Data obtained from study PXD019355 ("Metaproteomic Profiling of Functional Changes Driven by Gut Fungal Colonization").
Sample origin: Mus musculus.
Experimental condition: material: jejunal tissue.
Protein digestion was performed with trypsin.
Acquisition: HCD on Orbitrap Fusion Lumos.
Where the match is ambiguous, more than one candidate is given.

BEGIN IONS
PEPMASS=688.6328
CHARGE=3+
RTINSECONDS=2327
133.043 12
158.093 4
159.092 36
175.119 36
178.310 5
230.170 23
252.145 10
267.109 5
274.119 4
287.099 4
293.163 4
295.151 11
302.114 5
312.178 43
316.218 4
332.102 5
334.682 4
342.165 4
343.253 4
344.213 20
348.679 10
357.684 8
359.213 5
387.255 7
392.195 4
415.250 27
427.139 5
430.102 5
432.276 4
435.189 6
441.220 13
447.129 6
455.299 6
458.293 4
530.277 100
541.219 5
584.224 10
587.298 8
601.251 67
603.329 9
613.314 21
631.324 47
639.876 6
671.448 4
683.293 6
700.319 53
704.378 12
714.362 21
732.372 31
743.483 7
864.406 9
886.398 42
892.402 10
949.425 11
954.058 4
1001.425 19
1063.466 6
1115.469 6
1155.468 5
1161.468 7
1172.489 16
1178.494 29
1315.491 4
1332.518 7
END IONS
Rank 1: [TMT6plex]-NADTTC[Carbamidomethyl]GNDWVC[Carbamidomethyl]EHR
P(correct): 99%
Mods: a TMT 6/10/11-plex tag on the N-terminus, carbamidomethylation on C6 and carbamidomethylation on C12 | Formula: C80[13C]4H127N26[15N]O30S2 | Calculated monoisotopic mass: 2062.8788 Da | Precursor error: -1.1 ppm | Intensity explained: 88% | Bond coverage: 14 of 14 | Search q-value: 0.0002 | Peptide ends: one end was not made by the enzyme | Order taken from the database: none
What each peak is: b3 530.277, y4 601.251, y5 700.319, b4 631.324, y2 312.178, y6 886.398, y1 175.119, immonium W 159.092, b5 732.372, b9 1178.494, b2 415.250, tag ion 230.170, b4-H2O 613.314, b5-H2O 714.362, b1 344.213, y7 1001.425, y9 1172.489, y3 441.220, a5 704.378, immonium C(cam) 133.043, y2-NH3 295.151, b7 949.425, b6 892.402, y4-NH3 584.224, a6 864.406, a4 603.329, a2 387.255, b9-NH3 1161.468, y10 1332.518, y8 1115.469, y5-NH3 683.293, C[Carbamidomethyl]GND internal 447.129, y6-NH3++ 435.189, b8 1063.466, C[Carbamidomethyl]GN internal 332.102, DW internal 302.114, y9-NH3 1155.468, C[Carbamidomethyl]EH internal 427.139, EH internal 267.109, y10-NH3 1315.491, y1-NH3 158.093, a1 316.218, GND internal 287.099, DW-CO internal 274.119